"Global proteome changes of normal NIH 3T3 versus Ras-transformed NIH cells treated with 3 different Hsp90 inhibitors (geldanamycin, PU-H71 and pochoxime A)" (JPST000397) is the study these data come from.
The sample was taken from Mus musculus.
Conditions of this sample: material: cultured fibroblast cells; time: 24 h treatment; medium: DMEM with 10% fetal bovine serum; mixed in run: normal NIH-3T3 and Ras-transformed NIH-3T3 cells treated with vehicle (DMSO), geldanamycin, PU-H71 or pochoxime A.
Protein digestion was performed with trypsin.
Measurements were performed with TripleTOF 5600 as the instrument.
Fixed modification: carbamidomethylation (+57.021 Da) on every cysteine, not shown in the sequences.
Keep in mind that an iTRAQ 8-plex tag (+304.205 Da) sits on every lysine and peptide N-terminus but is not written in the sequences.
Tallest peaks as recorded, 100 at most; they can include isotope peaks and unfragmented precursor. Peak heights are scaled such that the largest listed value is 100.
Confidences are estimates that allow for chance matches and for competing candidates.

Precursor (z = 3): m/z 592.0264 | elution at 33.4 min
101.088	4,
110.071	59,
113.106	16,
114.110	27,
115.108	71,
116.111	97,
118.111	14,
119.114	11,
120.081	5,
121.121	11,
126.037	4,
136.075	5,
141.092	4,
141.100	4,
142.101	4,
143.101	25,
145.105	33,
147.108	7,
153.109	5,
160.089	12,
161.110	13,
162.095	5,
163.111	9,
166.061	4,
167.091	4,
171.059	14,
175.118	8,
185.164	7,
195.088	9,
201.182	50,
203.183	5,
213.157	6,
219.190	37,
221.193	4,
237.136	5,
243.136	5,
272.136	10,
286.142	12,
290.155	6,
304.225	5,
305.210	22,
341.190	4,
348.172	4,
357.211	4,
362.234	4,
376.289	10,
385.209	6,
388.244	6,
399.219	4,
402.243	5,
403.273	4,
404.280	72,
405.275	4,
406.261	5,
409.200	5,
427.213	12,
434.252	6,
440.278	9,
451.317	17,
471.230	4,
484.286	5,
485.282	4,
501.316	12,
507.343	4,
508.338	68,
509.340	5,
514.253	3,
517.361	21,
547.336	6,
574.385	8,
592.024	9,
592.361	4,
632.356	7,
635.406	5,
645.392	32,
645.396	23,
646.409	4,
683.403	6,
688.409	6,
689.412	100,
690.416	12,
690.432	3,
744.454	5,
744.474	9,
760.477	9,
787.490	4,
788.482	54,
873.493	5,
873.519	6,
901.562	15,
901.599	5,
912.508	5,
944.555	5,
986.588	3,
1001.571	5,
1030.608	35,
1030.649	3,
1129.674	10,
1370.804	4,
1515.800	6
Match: VLGDVIEVHGK - confident
Mods: only the fixed ones
Calculated mass: 1773.0610 Da
Precursor mass error: -2.0 ppm
Explained intensity: 62%
Bond coverage: 10 of 10
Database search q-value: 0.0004
Precursor neutral mass: 1773.057 Da
Annotated peaks: 451.317: y_1 | 508.338: y_2 | 645.396: y_3 | 744.474: y_4 | 986.588: y_6 | 1370.804: y_10 | 404.280: b_1 | 517.361: b_2 | 574.385: b_3 | 689.412: b_4 | 788.482: b_5 | 901.562: b_6 | 1030.608: b_7 | 1129.674: b_8 | 485.282: y_6-NH3++ | 376.289: a_1 | 592.024: prec+++ | 167.091: internal HG-CO | 185.164: internal VI-CO | 195.088: internal HG | 213.157: internal VI | 237.136: internal VH | 243.136: internal IE | 385.209: internal LGDV | 110.071: imm. H | 305.210: tag ion | 113.106: reporter ion | 114.110: reporter ion | 115.108: reporter ion | 116.111: reporter ion | 118.111: reporter ion | 119.114: reporter ion | 121.121: reporter ion | 509.340: y_2 13C | 592.361: prec+++ 13C | 690.416: b_4 13C